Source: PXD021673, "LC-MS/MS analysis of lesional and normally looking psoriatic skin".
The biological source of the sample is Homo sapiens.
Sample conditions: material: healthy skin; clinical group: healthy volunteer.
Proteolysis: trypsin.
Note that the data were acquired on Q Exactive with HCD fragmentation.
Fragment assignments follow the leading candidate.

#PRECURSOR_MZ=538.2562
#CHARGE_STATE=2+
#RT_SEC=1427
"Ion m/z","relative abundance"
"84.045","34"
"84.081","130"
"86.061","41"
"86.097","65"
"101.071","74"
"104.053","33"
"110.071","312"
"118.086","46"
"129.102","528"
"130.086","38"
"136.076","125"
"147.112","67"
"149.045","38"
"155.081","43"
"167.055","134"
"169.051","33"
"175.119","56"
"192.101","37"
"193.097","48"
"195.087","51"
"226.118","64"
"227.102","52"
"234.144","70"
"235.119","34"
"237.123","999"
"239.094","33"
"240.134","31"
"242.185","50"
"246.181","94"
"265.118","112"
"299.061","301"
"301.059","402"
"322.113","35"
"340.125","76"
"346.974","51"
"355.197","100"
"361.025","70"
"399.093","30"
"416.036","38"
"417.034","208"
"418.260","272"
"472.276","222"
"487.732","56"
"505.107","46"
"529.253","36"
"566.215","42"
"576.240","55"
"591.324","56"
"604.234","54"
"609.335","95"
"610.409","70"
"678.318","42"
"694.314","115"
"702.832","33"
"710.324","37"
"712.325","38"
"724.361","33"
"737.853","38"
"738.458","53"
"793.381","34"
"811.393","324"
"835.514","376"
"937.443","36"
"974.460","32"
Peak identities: a2 237.123 | y7 811.393 | Imm-H 110.071 | y4 472.276 | Imm-K-NH3 84.081 | Imm-Y 136.076 | b2 265.118 | internal-PEK 355.197 | y5 609.335 | y2 246.181 | internal-SDH 340.125 | y5-H2O 591.324 | y8++ 487.732 | a5 576.240 | b5 604.234 | y1 118.086 | p-H2O++ 529.253 | internal-SDH-H2O 322.113 | Imm-E-H2O 84.045 | y7-H2O 793.381 | y6 724.361 | y8 974.460
Hits:
  TYSDHPEKV (very high, 99%)
Mods: none; Formula: C47H70N12O17; Theoretical neutral mass: 1074.4982 Da; Error: -0.3 ppm; Bonds covered: 7 of 8; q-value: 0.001; Protein: Ceruloplasmin (CP, P00450); Protein positions: 937-945; Order not shown by the fragments: P6-E7